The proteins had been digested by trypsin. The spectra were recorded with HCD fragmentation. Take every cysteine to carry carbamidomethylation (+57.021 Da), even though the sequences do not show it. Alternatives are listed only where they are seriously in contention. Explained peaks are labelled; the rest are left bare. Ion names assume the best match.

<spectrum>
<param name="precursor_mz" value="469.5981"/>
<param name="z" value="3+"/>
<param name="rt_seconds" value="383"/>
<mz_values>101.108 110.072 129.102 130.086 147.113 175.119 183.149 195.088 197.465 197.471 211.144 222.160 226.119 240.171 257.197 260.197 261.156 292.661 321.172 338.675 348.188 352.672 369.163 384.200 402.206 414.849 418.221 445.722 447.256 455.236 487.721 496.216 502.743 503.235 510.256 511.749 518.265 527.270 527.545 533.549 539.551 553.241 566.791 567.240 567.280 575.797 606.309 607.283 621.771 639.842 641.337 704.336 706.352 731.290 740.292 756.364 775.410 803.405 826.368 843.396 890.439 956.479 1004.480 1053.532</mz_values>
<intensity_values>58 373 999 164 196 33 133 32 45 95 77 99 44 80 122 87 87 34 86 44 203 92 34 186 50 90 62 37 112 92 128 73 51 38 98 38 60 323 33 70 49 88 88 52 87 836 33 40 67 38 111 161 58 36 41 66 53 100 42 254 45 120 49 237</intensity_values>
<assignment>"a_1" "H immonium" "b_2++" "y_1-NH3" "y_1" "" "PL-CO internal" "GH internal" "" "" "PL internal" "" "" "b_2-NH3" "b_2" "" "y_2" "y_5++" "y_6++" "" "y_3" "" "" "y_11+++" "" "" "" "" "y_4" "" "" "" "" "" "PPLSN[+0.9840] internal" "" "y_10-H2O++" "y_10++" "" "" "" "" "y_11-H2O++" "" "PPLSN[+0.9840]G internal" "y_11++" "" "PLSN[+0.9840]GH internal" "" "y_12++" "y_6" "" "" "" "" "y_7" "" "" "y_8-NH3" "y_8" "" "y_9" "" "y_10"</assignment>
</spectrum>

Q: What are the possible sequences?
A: KKPPLSN[+0.9840]GHVSNK (confidence 99%)